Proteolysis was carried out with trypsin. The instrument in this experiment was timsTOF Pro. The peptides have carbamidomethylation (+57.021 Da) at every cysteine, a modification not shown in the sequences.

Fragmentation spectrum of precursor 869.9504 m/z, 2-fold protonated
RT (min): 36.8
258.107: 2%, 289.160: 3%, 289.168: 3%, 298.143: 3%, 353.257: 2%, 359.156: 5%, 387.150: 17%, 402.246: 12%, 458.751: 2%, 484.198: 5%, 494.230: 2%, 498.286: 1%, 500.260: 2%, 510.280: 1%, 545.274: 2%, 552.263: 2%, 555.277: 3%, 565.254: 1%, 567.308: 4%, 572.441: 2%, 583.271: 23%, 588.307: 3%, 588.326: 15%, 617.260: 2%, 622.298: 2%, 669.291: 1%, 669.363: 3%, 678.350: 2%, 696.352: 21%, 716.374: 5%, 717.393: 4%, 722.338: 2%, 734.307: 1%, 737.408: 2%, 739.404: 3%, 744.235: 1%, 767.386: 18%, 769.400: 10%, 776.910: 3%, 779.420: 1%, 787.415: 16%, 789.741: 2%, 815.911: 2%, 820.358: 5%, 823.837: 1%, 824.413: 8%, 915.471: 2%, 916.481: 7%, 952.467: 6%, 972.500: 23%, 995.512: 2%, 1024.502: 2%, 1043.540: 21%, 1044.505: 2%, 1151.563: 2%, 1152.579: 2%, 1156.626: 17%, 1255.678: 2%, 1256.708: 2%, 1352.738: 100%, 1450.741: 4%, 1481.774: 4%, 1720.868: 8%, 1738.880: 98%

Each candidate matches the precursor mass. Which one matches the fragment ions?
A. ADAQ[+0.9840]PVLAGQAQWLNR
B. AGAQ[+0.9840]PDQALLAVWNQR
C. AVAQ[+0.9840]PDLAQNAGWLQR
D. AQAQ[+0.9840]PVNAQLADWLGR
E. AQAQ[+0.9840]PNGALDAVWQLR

Answer: A

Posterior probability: 0.99
Peak annotations:
y2	289.160
y3	402.246
y4	588.326
y5	716.374
y6	787.415
y7	915.471
y8	972.500
y9	1043.540
y10	1156.626
y11	1255.678
y12	1352.738
y13	1481.774
y14^2+	776.910
b3	258.107
b4	387.150
b5	484.198
b6	583.271
b7	696.352
b8	767.386
b9	824.413
b10	952.467
b12	1151.563
b14	1450.741
b6-H2O	565.254
b7-H2O	678.350
a4	359.156
a6	555.277
precursor	1738.880